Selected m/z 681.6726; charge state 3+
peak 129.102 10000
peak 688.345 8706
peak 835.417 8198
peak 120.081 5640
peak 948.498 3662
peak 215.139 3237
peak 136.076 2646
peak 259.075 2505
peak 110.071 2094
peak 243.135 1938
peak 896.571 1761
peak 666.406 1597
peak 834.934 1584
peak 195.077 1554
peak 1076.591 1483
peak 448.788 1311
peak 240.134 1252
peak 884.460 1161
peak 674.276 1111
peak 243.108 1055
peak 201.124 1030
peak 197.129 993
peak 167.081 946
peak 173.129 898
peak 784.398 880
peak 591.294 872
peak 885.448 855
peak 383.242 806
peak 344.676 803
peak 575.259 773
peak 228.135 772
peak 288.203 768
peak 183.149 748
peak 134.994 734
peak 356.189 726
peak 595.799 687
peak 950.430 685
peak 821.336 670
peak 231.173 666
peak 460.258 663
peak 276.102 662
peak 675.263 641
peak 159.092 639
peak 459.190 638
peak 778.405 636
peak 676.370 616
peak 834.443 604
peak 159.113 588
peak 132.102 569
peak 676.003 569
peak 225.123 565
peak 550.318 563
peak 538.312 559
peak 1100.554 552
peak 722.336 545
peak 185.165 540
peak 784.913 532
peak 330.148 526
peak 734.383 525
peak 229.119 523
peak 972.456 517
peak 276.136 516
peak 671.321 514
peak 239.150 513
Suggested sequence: QM[+15.9949]VTTDFQKIFPMGDRL [0.99]
Modifications: oxidation on M2 | Elemental formula: C90H143N23O27S2 | Calculated monoisotopic mass: 2041.9965 Da | Precursor error: -0.3 ppm | Matched intensity: 49% | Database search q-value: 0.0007 | Neutral mass: 2041.996 Da | Order not fixed by the main ion series: Q1-M2, T5-D6, F7-Q8, G14-D15
Annotation:
peak 129.102 10000 ?
peak 688.345 8706 y6
peak 835.417 8198 y7
peak 120.081 5640 imm. F
peak 948.498 3662 y8
peak 215.139 3237 ?
peak 136.076 2646 ?
peak 259.075 2505 b2-NH3
peak 110.071 2094 ?
peak 243.135 1938 ?
peak 896.571 1761 ?
peak 666.406 1597 ?
peak 834.934 1584 y14 2+
peak 195.077 1554 ?
peak 1076.591 1483 y9
peak 448.788 1311 ?
peak 240.134 1252 ?
peak 884.460 1161 y15 2+
peak 674.276 1111 b6-H2O
peak 243.108 1055 ?
peak 201.124 1030 internal-VT
peak 197.129 993 ?
peak 167.081 946 ?
peak 173.129 898 internal-VT-CO
peak 784.398 880 y13 2+
peak 591.294 872 y5
peak 885.448 855 ?
peak 383.242 806 ?
peak 344.676 803 y6 2+
peak 575.259 773 ?
peak 228.135 772 ?
peak 288.203 768 y2
peak 183.149 748 ?
peak 134.994 734 ?
peak 356.189 726 ?
peak 595.799 687 b10-H2O 2+
peak 950.430 685 ?
peak 821.336 670 ?
peak 231.173 666 ?
peak 460.258 663 y4
peak 276.102 662 b2
peak 675.263 641 b6-NH3
peak 159.092 639 ?
peak 459.190 638 b4-NH3
peak 778.405 636 ?
peak 676.370 616 y11 2+
peak 834.443 604 ?
peak 159.113 588 ?
peak 132.102 569 y1
peak 676.003 569 precursor-NH3 3+
peak 225.123 565 ?
peak 550.318 563 ?
peak 538.312 559 ?
peak 1100.554 552 ?
peak 722.336 545 ?
peak 185.165 540 ?
peak 784.913 532 ?
peak 330.148 526 ?
peak 734.383 525 ?
peak 229.119 523 ?
peak 972.456 517 ?
peak 276.136 516 internal-FQ
peak 671.321 514 y6-NH3
peak 239.150 513 ?

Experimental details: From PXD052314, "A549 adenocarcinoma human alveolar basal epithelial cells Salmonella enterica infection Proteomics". The study's record names Escherichia coli and Homo sapiens. Experimental condition: strain: A549; material: cells. Peptides analyzed as is, no protease digest. Note that the data were acquired on Orbitrap Exploris 480 with HCD fragmentation.